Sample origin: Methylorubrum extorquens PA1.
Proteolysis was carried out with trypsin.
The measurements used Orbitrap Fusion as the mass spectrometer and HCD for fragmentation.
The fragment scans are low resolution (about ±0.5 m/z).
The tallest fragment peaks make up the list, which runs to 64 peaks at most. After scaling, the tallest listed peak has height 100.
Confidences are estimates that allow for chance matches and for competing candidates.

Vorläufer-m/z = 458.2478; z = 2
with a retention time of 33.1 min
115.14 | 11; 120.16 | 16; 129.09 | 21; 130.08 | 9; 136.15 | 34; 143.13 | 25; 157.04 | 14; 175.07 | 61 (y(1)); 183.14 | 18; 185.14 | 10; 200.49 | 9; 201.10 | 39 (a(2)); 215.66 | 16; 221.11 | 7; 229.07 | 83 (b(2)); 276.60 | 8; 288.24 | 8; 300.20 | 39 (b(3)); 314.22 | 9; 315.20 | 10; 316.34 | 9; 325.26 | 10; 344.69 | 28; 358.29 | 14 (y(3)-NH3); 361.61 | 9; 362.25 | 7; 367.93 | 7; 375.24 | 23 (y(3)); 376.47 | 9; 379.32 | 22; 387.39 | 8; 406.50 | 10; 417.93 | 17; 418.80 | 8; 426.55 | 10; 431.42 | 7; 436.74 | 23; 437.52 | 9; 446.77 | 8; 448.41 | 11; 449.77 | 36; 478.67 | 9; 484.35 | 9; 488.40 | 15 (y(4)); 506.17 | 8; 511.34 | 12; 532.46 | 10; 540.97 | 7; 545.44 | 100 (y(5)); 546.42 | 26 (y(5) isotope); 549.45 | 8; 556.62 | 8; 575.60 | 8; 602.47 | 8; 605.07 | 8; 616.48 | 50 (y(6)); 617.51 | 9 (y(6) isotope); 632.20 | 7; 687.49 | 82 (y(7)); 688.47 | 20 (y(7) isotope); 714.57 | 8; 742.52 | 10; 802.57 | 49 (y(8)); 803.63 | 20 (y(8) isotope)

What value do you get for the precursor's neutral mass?
The expression (m/z − 1.00728) × 2 evaluates to 914.481 Da.

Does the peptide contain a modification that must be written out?
No reportable modification.

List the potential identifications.
1) IDAAGIAER | confident

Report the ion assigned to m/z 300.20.
The ion b(3) accounts for m/z 300.20: the first 3 residues (IDA), charge 1+.

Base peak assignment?
The annotation at m/z 545.44 is y(5), which stands for the last 5 residues (GIAER), charge 1+.

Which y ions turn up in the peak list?
y1, y3, y4, y5, y6, y7 and y8.